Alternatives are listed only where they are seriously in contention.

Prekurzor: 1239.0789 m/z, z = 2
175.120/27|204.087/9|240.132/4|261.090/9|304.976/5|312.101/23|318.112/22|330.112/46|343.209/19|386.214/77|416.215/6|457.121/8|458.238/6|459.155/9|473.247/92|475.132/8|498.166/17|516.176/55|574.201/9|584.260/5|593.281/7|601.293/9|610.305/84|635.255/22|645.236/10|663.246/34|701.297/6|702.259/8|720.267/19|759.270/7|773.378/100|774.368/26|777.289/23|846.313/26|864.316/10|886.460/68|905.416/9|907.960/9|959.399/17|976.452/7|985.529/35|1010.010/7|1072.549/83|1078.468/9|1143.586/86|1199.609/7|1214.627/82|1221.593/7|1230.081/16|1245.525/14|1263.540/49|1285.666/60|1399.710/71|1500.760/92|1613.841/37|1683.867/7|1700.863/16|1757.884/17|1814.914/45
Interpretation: [-17.0265]-QSMEGFGGSLTNAAASVIYHSPNR
Probability: 0.99
Modifications: cyclisation to pyroglutamate on the N-terminus; Mass error: -0.4 ppm; Intensity explained: 90%; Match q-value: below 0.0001; Residues whose order the peaks leave open: Q1-M3, P22-N23
What each peak is:
- y1, 175.12
- internal ME, 261.09
- b3-18, 312.10
- internal MEG, 318.11
- b3, 330.11
- y3, 386.21
- internal SLTN, 416.22
- b4, 459.16
- y4, 473.25
- b5-18, 498.17
- b5, 516.18
- y5-17, 593.28
- y5, 610.31
- b6-18, 645.24
- b6, 663.25
- b7-18, 702.26
- b7, 720.27
- b8-18, 759.27
- y6, 773.38
- b8, 777.29
- b9-18, 846.31
- b9, 864.32
- y7, 886.46
- y18^2+, 907.96
- b10-18, 959.40
- y8, 985.53
- y20^2+, 1010.01
- y9, 1072.55
- y10, 1143.59
- y11, 1214.63
- precursor-18^2+, 1230.08
- b13-18, 1245.53
- b13, 1263.54
- y12, 1285.67
- y13, 1399.71
- y14, 1500.76
- y15, 1613.84
- y16-17, 1683.87
- y16, 1700.86
- y17, 1757.88
- y18, 1814.91

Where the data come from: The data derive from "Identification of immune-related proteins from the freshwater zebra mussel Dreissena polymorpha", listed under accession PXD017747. Source species: Dreissena polymorpha. Digestion: trypsin. Data acquired on Q Exactive HF.